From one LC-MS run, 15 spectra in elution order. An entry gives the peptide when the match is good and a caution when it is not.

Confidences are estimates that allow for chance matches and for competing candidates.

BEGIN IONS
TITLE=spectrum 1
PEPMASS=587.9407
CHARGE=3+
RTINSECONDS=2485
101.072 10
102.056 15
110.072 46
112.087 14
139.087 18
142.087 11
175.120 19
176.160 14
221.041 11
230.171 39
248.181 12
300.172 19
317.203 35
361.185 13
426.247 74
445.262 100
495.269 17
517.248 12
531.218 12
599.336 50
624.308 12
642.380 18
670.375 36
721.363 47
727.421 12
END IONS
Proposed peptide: (tmt)-SQPGAEGSPES(ph)PPGR, 99%
Interpreted peaks:
y(1): 175.120
y(4): 426.247
b(1): 317.203
b(2): 445.262
b(4): 599.336
b(5): 670.375
y(5)-98: 495.269
y(6)-98: 624.308
y(7)-98: 721.363
y(7)-98^2+: 361.185
a(5): 642.380
immonium Q: 101.072
immonium E: 102.056
immonium R-17: 112.087
intact tag: 230.171

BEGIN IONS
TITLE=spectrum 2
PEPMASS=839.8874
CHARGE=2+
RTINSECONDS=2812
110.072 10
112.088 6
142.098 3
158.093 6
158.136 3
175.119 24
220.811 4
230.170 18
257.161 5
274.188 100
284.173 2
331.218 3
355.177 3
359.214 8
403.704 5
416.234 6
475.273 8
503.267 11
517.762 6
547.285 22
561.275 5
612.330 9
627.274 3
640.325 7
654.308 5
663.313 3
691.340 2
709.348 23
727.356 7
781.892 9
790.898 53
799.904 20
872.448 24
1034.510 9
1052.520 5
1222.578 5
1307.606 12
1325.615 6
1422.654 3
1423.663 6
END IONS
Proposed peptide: (tmt)-EGSHS(ph)PLDSADVR, 99%
Interpreted peaks:
y(1): 175.119
y(2): 274.188
y(5): 547.285
y(8): 872.448
b(1): 359.214
b(2): 416.234
b(3): 503.267
b(4): 640.325
y(1)-17: 158.093
y(2)-17: 257.161
y(12)-98: 1222.578
b(5)-98: 709.348
b(6)-98^2+: 403.704
b(8)-98: 1034.510
b(8)-98^2+: 517.762
b(9)-98^2+: 561.275
b(11)-98: 1307.606
b(11)-98^2+: 654.308
a(1): 331.218
a(3): 475.273
a(4): 612.330
p-98^2+: 790.898
immonium H: 110.072
immonium R-17: 112.088
intact tag: 230.170

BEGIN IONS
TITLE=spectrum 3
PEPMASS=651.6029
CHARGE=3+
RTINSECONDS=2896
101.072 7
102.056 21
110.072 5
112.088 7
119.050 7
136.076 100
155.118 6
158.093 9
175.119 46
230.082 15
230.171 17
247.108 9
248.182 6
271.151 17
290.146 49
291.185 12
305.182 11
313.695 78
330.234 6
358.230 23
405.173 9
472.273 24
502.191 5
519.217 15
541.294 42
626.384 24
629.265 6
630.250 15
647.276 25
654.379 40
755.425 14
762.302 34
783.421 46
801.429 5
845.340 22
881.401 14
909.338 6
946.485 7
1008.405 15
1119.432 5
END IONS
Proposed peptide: (tmt)-QNS(ph)LEYM(ox)DQNDDR, 99%
Interpreted peaks:
y(1): 175.119
y(2): 290.146
y(3): 405.173
y(4): 519.217
y(5): 647.276
y(6): 762.302
y(7): 909.338
b(1): 358.230
b(2): 472.273
b(5): 881.401
y(1)-17: 158.093
y(4)-17: 502.191
y(5)-18: 629.265
y(5)-17: 630.250
y(7)-64: 845.340
y(8)-64: 1008.405
b(3)-98: 541.294
b(4)-98: 654.379
b(5)-98: 783.421
b(6)-98: 946.485
a(1): 330.234
immonium Q: 101.072
immonium E: 102.056
immonium R-17: 112.088
immonium Y: 136.076
intact tag: 230.171

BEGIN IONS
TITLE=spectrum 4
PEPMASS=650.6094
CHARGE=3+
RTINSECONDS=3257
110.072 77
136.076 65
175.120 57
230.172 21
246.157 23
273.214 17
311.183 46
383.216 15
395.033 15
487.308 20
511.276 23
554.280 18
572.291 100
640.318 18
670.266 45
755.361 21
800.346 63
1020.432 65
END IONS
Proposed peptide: (tmt)-AS(ph)SDLM(ox)GYC(cam)EQHAR, 55% / (tmt)-ASS(ph)DLM(ox)GYC(cam)EQHAR, 45%
Positional isomers that this scan does not fully resolve.
Interpreted peaks (top candidate):
y(1): 175.120
y(2): 246.157
y(3): 383.216
y(4): 511.276
y(5): 640.318
y(6): 800.346
y(8): 1020.432
b(4): 670.266
b(4)-98: 572.291
a(1): 273.214
immonium H: 110.072
immonium Y: 136.076
intact tag: 230.172

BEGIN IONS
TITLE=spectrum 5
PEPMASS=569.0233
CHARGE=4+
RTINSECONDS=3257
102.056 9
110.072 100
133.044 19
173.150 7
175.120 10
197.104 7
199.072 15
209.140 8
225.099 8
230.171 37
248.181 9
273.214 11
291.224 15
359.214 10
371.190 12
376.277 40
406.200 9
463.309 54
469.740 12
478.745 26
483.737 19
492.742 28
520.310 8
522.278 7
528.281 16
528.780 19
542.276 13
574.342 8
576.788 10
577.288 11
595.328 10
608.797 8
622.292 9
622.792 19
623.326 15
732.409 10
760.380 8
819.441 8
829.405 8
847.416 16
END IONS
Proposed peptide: (tmt)-EYTHSHVC(cam)ISAS(ph)ESK(tmt), 75% / (tmt)-EYTHSHVC(cam)IS(ph)ASESK(tmt), 20%
Positional isomers that this scan does not fully resolve.
Interpreted peaks (top candidate):
y(1): 376.277
y(2): 463.309
b(1): 359.214
b(2): 522.278
b(3): 623.326
b(4): 760.380
b(5): 847.416
b(6)^2+: 492.742
b(7)^2+: 542.276
b(8)^2+: 622.292
y(3)-18: 574.342
y(5)-98: 732.409
y(6)-98: 819.441
b(5)-18: 829.405
b(6)-18^2+: 483.737
a(3): 595.328
int HS-28: 197.104
int HS: 225.099
immonium E: 102.056
immonium H: 110.072
immonium C(cam): 133.044
intact tag: 230.171

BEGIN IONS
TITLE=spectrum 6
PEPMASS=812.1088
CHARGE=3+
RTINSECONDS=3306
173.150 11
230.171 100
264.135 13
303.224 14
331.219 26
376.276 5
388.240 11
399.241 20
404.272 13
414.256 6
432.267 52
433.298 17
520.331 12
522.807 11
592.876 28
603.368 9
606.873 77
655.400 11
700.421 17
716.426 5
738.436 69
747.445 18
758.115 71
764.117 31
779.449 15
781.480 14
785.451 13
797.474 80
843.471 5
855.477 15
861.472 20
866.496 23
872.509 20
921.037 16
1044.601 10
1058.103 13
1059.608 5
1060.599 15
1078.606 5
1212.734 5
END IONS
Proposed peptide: (tmt)-TTPPTQK(tmt)PPS(ph)PPM(ox)SGK(tmt), 99%
Interpreted peaks:
y(1): 376.276
y(2): 433.298
y(3): 520.331
y(6): 861.472
b(1): 331.219
b(2): 432.267
b(6): 855.477
b(7): 1212.734
b(7)^2+: 606.873
b(8)^2+: 655.400
y(4)-64: 603.368
y(5)-64: 700.421
y(6)-64: 797.474
b(2)-18: 414.256
b(10)-98^2+: 738.436
a(1): 303.224
a(2): 404.272
p-98^3+: 779.449
int PPTQK(tmt): 781.480
intact tag: 230.171

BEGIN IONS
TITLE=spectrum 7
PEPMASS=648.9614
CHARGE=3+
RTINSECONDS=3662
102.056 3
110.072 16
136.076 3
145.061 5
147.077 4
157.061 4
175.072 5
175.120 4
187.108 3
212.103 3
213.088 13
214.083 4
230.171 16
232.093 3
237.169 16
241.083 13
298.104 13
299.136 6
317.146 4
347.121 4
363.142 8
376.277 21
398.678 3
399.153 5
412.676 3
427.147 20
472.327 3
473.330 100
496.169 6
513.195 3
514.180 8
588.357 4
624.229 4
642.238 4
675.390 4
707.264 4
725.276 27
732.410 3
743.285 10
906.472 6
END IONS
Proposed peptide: (ac)-S(ph)EGESQTVVSSGSDPK(tmt), 98%
Interpreted peaks:
y(1): 376.277
y(2): 473.330
y(2)^2+: 237.169
y(3): 588.357
y(4): 675.390
y(5): 732.410
y(7): 906.472
b(2)-98: 241.083
b(3)-98: 298.104
b(4)-98: 427.147
b(5)-98: 514.180
b(6)-98: 642.238
b(7)-98: 743.285
int SG: 145.061
int SS-28: 147.077
int SS-18: 157.061
int SS: 175.072
int VS: 187.108
int DP: 213.088
int SSG-18: 214.083
int SSG: 232.093
int SQT-18: 299.136
int SQT: 317.146
int SGSD: 347.121
immonium E: 102.056
intact tag: 230.171

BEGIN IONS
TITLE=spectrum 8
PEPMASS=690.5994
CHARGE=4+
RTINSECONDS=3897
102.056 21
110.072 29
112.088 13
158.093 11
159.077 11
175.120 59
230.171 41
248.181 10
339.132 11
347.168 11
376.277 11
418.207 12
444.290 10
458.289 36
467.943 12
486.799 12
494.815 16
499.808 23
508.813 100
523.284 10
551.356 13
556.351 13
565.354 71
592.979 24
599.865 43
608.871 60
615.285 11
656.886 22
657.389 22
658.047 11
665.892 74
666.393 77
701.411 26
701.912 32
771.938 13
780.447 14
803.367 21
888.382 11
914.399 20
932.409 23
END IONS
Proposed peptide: (tmt)-K(tmt)AEGATLSNATGAVESTS(ph)QAGDR, 75% / (tmt)-K(tmt)AEGATLSNATGAVES(ph)TSQAGDR, 15% / (tmt)-K(tmt)AEGATLSNATGAVEST(ph)SQAGDR, 10%
Positional isomers that this scan does not fully resolve.
Interpreted peaks (top candidate):
y(1): 175.120
y(3): 347.168
y(4): 418.207
b(5)^2+: 458.289
b(6)^2+: 508.813
b(7)^2+: 565.354
b(8)^2+: 608.871
b(9)^2+: 665.892
b(10)^2+: 701.411
b(12)^2+: 780.447
y(1)-17: 158.093
y(6)-98: 615.285
y(8)-98: 803.367
y(9)-98: 932.409
y(18)-17^2+: 914.399
b(6)-18^2+: 499.808
b(7)-18^2+: 556.351
b(8)-18^2+: 599.865
b(9)-18^2+: 656.886
b(12)-17^2+: 771.938
int TG: 159.077
immonium E: 102.056
immonium R-17: 112.088
intact tag: 230.171
b(9)-18^2+ isotope: 657.389
b(9)^2+ isotope: 666.393
b(10)^2+ isotope: 701.912

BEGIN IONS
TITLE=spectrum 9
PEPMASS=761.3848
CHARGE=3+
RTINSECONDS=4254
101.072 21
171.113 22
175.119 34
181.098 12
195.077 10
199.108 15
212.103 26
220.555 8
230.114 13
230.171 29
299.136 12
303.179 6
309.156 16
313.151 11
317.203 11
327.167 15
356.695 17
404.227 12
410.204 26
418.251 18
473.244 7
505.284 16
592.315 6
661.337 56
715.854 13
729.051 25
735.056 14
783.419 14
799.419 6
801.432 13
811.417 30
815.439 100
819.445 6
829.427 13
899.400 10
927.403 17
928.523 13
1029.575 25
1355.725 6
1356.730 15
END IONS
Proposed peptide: (tmt)-STSSS(ph)PAPTQTLPNSITQR, 98%
Interpreted peaks:
y(1): 175.119
y(2): 303.179
y(3): 404.227
y(7): 815.439
y(8): 928.523
y(9): 1029.575
y(12): 1355.725
b(1): 317.203
b(2): 418.251
b(3): 505.284
b(4): 592.315
b(7): 927.403
b(5)-98: 661.337
b(7)-98: 829.427
int PT-28: 171.113
int PT-18: 181.098
int PT: 199.108
int PN: 212.103
int TQ: 230.114
int PNS: 299.136
int PTQ-18: 309.156
int PTQ: 327.167
immonium Q: 101.072
intact tag: 230.171

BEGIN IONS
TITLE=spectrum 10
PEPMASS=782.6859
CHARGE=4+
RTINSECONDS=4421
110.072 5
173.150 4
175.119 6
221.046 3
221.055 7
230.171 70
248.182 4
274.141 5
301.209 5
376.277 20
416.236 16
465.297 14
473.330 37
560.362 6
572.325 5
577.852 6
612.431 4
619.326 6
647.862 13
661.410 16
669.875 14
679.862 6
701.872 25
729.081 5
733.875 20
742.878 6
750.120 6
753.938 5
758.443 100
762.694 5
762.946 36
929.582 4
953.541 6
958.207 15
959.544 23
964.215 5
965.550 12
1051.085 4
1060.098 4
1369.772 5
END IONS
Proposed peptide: (tmt)-ADGVK(tmt)PQTNSTK(tmt)NSS(ph)AITSPK(tmt), 30% / (tmt)-ADGVK(tmt)PQTNSTK(tmt)NS(ph)SAITSPK(tmt), 30% / (tmt)-ADGVK(tmt)PQTNS(ph)TK(tmt)NSSAITSPK(tmt), 20% / (tmt)-ADGVK(tmt)PQTNST(ph)K(tmt)NSSAITSPK(tmt), 15%
Positional isomers that this scan does not fully resolve.
Interpreted peaks (top candidate):
y(1): 376.277
y(2): 473.330
y(3): 560.362
y(4): 661.410
b(1): 301.209
b(2): 416.236
b(4): 572.325
b(5): 929.582
b(5)^2+: 465.297
b(7)^2+: 577.852
y(16)-98^2+: 1051.085
intact tag: 230.171

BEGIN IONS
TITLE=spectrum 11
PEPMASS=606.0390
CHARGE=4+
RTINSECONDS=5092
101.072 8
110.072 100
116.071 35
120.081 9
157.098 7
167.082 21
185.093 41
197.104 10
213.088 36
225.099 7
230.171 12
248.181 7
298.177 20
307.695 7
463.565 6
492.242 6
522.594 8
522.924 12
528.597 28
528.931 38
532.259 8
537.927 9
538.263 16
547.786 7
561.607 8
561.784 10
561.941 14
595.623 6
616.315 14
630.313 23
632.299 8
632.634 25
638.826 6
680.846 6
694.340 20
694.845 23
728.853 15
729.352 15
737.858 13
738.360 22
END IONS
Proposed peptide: (tmt)-IRDFC(cam)NSHQSHAETLIS(ph)P, 98%
Interpreted peaks:
y(1): 116.071
b(3)^2+: 307.695
b(7)^2+: 561.784
b(8)^2+: 630.313
b(9)^2+: 694.340
b(10)^2+: 737.858
b(10)^3+: 492.242
b(11)^3+: 537.927
b(12)^3+: 561.607
y(2)-98: 185.093
y(3)-98: 298.177
b(10)-18^2+: 728.853
b(10)-17^2+: 729.352
int SH-28: 197.104
int SH: 225.099
immonium Q: 101.072
immonium H: 110.072
immonium F: 120.081
intact tag: 230.171
b(11)^3+ isotope: 538.263
b(12)^3+ isotope: 561.941
b(9)^2+ isotope: 694.845
b(10)^2+ isotope: 738.360

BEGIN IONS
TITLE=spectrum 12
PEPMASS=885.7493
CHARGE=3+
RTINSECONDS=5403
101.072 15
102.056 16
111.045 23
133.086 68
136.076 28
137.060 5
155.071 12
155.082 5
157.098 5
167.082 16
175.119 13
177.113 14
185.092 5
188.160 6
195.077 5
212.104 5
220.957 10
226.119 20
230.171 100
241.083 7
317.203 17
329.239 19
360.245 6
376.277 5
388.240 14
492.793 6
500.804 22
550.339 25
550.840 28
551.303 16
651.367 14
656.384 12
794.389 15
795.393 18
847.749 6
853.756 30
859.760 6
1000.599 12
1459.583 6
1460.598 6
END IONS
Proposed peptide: (tmt)-SAYQDYDS(ph)DSDVPEELK(tmt)R, 45% / (tmt)-SAYQDY(ph)DSDSDVPEELK(tmt)R, 35%
Positional isomers that this scan does not fully resolve.
Interpreted peaks (top candidate):
y(1): 175.119
y(6): 1000.599
y(6)^2+: 500.804
y(7)^2+: 550.339
y(9)^2+: 651.367
b(1): 317.203
b(2): 388.240
b(3): 551.303
b(5): 794.389
a(2): 360.245
immonium Q: 101.072
immonium E: 102.056
immonium Y: 136.076
intact tag: 230.171
y(7)^2+ isotope: 550.840

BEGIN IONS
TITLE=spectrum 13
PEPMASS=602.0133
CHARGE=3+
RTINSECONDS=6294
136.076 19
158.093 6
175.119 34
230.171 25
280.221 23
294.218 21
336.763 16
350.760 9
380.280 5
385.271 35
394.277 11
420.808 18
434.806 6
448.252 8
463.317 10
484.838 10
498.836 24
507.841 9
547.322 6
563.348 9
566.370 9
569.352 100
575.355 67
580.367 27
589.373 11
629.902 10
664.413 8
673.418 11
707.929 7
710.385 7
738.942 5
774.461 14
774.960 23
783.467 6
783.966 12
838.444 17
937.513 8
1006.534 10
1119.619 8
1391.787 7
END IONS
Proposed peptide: (tmt)-K(tmt)LS(ph)VGAYVSSVR, 99%
Interpreted peaks:
y(1): 175.119
y(4): 448.252
y(5): 547.322
y(6): 710.385
y(8): 838.444
y(9): 937.513
b(1)^2+: 294.218
b(2)^2+: 350.760
y(1)-17: 158.093
y(10)-98: 1006.534
y(11)-98: 1119.619
b(3)-98^2+: 385.271
b(4)-98^2+: 434.806
b(5)-98^2+: 463.317
b(6)-98^2+: 498.836
b(7)-98^2+: 580.367
b(8)-98^2+: 629.902
b(9)-98^2+: 673.418
p-98^3+: 569.352
immonium Y: 136.076
intact tag: 230.171

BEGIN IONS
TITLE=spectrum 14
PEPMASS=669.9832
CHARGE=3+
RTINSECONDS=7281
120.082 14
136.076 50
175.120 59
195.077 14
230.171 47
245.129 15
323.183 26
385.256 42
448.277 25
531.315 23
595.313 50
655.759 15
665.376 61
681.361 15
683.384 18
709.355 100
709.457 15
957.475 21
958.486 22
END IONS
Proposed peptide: (tmt)-FAM(ox)NPFYEPNS(ph)PIR, 98%
Interpreted peaks:
y(1): 175.120
y(3): 385.256
b(2): 448.277
b(3): 595.313
b(4): 709.355
y(6)-98: 665.376
y(8)-98: 957.475
b(3)-64: 531.315
a(4): 681.361
int PF: 245.129
immonium F: 120.082
immonium Y: 136.076
intact tag: 230.171
y(8)-98 isotope: 958.486

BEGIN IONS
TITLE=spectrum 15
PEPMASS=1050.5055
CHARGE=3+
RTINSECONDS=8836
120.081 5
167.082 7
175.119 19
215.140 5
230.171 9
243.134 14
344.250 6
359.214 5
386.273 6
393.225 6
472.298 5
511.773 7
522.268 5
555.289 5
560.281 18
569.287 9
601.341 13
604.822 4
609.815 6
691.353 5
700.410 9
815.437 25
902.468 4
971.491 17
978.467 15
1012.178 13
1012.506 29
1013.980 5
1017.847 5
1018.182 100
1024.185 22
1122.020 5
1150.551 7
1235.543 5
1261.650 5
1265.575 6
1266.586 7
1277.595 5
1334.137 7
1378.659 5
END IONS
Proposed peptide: (tmt)-EIEVDSS(ph)PSVLEILDTAGTEQFASM(ox)R, 80%
Interpreted peaks:
y(1): 175.119
b(1): 359.214
b(2): 472.298
b(3): 601.341
b(4): 700.410
b(5): 815.437
b(6): 902.468
y(6)-64: 691.353
y(9)-64: 978.467
y(11)-64: 1150.551
y(12)-64: 1265.575
y(13)-64: 1378.659
b(7)-98: 971.491
b(9)-18: 1235.543
p-98^3+: 1017.847
immonium F: 120.081
intact tag: 230.171
y(12)-64 isotope: 1266.586

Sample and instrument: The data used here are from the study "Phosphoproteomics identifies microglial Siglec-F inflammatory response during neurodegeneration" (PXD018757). The sample was prepared from Mus musculus. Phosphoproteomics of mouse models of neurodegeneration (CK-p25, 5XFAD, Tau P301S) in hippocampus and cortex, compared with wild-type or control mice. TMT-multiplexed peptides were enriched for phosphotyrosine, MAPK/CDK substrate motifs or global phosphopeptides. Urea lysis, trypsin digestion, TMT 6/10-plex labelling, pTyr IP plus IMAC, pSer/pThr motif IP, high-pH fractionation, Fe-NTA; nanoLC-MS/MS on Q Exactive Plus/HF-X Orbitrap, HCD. Peptides were generated by digestion with trypsin. Dissociation method: HCD.